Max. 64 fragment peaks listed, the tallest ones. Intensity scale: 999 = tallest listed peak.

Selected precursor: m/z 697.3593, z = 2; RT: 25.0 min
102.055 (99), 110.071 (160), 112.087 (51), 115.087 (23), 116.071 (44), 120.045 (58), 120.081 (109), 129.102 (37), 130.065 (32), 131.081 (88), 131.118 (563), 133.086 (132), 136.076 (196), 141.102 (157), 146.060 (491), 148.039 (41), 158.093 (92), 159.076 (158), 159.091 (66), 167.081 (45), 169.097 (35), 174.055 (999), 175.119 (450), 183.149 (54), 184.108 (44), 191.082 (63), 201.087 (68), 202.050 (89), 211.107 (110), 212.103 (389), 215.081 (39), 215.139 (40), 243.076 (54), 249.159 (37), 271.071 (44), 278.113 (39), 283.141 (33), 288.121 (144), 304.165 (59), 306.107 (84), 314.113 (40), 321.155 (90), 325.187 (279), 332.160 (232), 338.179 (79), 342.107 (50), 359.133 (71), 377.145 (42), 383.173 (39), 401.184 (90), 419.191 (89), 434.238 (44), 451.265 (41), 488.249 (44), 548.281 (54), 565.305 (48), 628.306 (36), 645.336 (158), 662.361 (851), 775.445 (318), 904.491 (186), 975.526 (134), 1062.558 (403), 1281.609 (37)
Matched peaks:
102.055  immonium E
112.087  immonium R-NH3
131.081  internal SA-CO
136.076  immonium Y
158.093  y1-NH3+
159.076  internal SA
159.091  immonium W
175.119  y1+
184.108  internal PN-CO
201.087  internal AE
212.103  internal PN
278.113  internal W(diox)S-CO
288.121  internal SAE
304.165  a2+
306.107  internal W(diox)S
321.155  y2-NH3+
325.187  internal IPN
332.160  b2+
338.179  y2+
359.133  internal W(diox)SA-H2O
377.145  internal W(diox)SA
401.184  b3-H2O+
419.191  b3+
434.238  y3-NH3+
451.265  y3+
488.249  internal PNIY
548.281  y4-NH3+
565.305  y4+
645.336  y5-NH3+
662.361  y5+
775.445  y6+
904.491  y7+
975.526  y8+
1062.558  y9+
Hits:
1. LW(diox)SAEIPNIYR (45%)
2. LW(diox)SAEIPNLYR (45%)
Neutral mass: 1392.704 Da

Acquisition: Digestion of the proteins employed trypsin. Spectra were acquired by HCD fragmentation.